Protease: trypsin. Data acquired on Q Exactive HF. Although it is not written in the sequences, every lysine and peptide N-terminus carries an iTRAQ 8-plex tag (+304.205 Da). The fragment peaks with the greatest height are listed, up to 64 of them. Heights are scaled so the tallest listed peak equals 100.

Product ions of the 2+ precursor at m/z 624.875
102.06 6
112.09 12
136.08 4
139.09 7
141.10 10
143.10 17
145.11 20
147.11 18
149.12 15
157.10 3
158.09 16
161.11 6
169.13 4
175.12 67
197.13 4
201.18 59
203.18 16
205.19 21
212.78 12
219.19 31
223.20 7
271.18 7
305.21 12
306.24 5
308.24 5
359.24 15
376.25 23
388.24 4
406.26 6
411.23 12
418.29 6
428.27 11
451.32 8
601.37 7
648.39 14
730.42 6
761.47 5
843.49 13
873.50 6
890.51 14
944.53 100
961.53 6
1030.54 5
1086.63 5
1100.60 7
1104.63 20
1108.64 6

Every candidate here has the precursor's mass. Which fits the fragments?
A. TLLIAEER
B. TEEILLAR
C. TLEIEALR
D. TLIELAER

Choice C, TLEIEALR. Count the b and y ions that match: 4 for A, 5 for B, 8 for C and 5 for D.

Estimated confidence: confident, 99%
Labelled peaks: 102.06 E immonium, 112.09 R-NH3 immonium, 158.09 y1-NH3, 175.12 y1, 271.18 y2-NH3, 305.21 cleaved tag, 359.24 y3, 406.26 b1, 601.37 y5, 648.39 b3, 761.47 b4, 843.49 y7, 890.51 b5